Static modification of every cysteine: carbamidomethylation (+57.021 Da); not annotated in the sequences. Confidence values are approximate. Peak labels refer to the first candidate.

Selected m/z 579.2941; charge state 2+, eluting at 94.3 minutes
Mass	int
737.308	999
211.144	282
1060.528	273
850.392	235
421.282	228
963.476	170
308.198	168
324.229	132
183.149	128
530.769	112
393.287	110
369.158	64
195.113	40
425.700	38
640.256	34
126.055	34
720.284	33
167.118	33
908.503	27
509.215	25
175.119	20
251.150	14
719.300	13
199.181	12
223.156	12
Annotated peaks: a2 (167.118), y1 (175.119), int. PL-CO (183.149), b2 (195.113), int. PL (211.144), b3 (308.198), int. PLL (324.229), y6++ (369.158), a4 (393.287), b4 (421.282), y7++ (425.700), y4 (509.215), y9++ (530.769), y5 (640.256), y6-H2O (719.300), y6-NH3 (720.284), y6 (737.308), y7 (850.392), y8 (963.476), y9 (1060.528)
Best hit: PPLLPMSCSR
Assignment confidence: 99%
Mods: only the fixed ones
Formula: C49H84N14O14S2
Monoisotopic mass: 1156.5733 Da
Precursor mass error: +0.3 ppm
Share of listed intensity explained: 97%
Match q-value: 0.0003
Neutral mass: 1156.574 Da
Termini: one end was not made by the enzyme

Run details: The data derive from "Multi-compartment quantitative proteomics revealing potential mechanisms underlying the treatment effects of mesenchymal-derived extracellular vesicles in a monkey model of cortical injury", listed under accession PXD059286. This sample is of Macaca mulatta origin. Sample conditions: material: depleted plasma; health: cortical injury of primary motor cortex; time: 14 days after injury (before second infusion). Protease used: trypsin. The spectra come from Orbitrap Fusion Lumos, and fragmentation was by HCD.